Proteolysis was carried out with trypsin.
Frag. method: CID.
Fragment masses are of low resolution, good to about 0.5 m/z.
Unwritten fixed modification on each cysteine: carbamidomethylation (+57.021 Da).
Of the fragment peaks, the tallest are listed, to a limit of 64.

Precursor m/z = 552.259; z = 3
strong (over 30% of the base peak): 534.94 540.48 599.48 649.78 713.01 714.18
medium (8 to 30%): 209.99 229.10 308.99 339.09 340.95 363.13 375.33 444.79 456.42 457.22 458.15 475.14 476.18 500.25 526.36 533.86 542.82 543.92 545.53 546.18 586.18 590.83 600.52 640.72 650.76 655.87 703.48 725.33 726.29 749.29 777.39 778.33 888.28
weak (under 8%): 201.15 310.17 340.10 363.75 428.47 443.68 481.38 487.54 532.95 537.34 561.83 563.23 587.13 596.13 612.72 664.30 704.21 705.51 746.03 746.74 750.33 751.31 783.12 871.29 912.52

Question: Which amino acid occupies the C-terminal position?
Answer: The residue is lysine (K).

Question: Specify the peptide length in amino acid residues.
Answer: The peptide is 12 residues long.

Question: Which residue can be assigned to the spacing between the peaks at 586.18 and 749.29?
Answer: The gap amounts to 163.11; the matching residue is tyrosine (Y) at residue mass 163.06.

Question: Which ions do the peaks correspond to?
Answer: [(457.22, "y3"), (586.18, "y4"), (749.29, "y5"), (375.33, "y5^2"), (912.52, "y6"), (649.78, "y9^2"), (229.10, "b2"), (534.94, "b8^2"), (599.48, "b9^2"), (339.09, "b3-H2O"), (725.33, "b6-H2O"), (363.13, "b6-H2O^2"), (444.79, "b7-H2O^2"), (526.36, "b8-H2O^2"), (590.83, "b9-H2O^2"), (201.15, "a2"), (587.13, "y4 iso1"), (726.29, "b6-H2O iso1"), (750.33, "y5 iso1")]

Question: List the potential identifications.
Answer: EVQKEEYYEFYK (99%)